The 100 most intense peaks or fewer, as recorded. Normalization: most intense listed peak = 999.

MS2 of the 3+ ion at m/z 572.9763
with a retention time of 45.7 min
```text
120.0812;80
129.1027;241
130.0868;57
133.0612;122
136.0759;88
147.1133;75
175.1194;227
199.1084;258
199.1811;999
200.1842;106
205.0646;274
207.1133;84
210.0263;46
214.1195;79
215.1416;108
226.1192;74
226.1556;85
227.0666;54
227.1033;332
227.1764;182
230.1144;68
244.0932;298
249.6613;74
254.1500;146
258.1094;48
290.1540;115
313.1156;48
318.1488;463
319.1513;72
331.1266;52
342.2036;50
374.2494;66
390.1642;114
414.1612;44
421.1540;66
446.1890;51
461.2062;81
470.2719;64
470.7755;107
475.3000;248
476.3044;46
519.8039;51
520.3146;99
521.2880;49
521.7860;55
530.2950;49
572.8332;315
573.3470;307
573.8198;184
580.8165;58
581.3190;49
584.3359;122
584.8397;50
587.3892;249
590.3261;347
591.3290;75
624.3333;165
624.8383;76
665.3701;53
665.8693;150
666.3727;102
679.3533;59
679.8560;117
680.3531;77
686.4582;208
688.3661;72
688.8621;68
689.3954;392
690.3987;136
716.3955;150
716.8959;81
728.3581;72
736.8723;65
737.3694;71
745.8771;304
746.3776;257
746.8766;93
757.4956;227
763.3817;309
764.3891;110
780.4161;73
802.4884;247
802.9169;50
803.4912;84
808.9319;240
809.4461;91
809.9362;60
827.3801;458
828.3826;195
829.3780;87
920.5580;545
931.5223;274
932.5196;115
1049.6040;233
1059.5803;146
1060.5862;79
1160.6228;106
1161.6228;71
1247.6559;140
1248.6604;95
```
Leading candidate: LIDQSTQEIVDTAKR
Confidence: near certain
Calculated mass: 1715.9054 Da | Explained intensity: 41% | Backbone bonds with an ion: 12 of 14 | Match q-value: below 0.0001 | Residues whose order the peaks leave open: A13-K14
Peaks accounted for: {"175.1194": "y1", "199.1811": "a2", "200.1842": "a2 iso1", "227.1764": "b2", "313.1156": "internal DQS-H2O", "331.1266": "internal DQS", "342.2036": "b3", "374.2494": "y3", "446.1890": "internal STQE", "475.3000": "y4", "476.3044": "y4 iso1", "521.2880": "y9-H2O++", "521.7860": "y9-NH3++", "530.2950": "y9++", "580.8165": "y10++", "581.3190": "y10++ iso1", "590.3261": "y5", "591.3290": "y5 iso1", "624.3333": "y11++", "624.8383": "y11++ iso1", "679.3533": "y12-H2O++", "679.8560": "y12-NH3++", "680.3531": "y12-NH3++ iso1", "688.3661": "y12++", "688.8621": "y12++ iso1", "689.3954": "y6", "690.3987": "y6 iso1", "736.8723": "y13-H2O++", "737.3694": "y13-NH3++", "745.8771": "y13++", "746.3776": "y13++ iso1", "746.8766": "y13++ iso2", "802.4884": "y7", "803.4912": "y7 iso1", "931.5223": "y8", "932.5196": "y8 iso1", "1059.5803": "y9", "1060.5862": "y9 iso1", "1160.6228": "y10", "1161.6228": "y10 iso1", "1247.6559": "y11", "1248.6604": "y11 iso1"}

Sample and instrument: Digestion enzyme: trypsin. The instrument in this experiment was Q Exactive HF-X; ions were fragmented by HCD.